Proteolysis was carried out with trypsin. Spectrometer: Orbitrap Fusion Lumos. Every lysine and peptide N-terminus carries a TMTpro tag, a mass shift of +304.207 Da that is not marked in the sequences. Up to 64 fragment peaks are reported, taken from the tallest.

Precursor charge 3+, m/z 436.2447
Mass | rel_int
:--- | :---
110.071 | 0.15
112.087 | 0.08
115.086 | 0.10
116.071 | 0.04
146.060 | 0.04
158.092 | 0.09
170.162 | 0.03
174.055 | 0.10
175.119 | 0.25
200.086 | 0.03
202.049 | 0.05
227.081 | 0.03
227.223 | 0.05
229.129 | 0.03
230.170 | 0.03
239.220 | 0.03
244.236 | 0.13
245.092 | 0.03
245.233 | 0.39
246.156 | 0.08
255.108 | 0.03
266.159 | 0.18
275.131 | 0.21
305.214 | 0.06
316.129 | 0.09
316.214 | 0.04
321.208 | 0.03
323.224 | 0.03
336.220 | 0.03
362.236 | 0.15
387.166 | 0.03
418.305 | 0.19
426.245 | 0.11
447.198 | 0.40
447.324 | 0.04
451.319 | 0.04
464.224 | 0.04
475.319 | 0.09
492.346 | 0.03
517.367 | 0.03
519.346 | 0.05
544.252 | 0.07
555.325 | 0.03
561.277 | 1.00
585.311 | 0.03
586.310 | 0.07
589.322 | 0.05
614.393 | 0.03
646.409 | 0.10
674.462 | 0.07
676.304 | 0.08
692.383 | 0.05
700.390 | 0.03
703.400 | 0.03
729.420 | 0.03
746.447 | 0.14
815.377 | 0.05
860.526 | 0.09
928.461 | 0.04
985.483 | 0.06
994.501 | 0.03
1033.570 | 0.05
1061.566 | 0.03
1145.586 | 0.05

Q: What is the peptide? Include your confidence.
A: GLRDPW(+31.99)AR (probable)

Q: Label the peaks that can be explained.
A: 112.09: imm. R-NH3 | 158.09: y1-NH3 | 175.12: y1 | 229.13: y2-NH3 | 246.16: y2 | 305.21: tag ion | 316.13: PW(+31.99) internal | 316.21: b3^2+ | 362.24: b1 | 387.17: PW(+31.99)A internal | 447.20: y3-NH3 | 447.32: a2 | 464.22: y3 | 475.32: b2 | 544.25: y4-NH3 | 561.28: y4 | 614.39: b3-NH3 | 676.30: y5 | 729.42: b4-NH3 | 746.45: b4 | 815.38: y6-NH3 | 928.46: y7-NH3 | 1033.57: a6 | 1061.57: b6

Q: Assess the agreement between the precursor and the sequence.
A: Since the calculated m/z is 436.2444, the error works out to +0.6 ppm.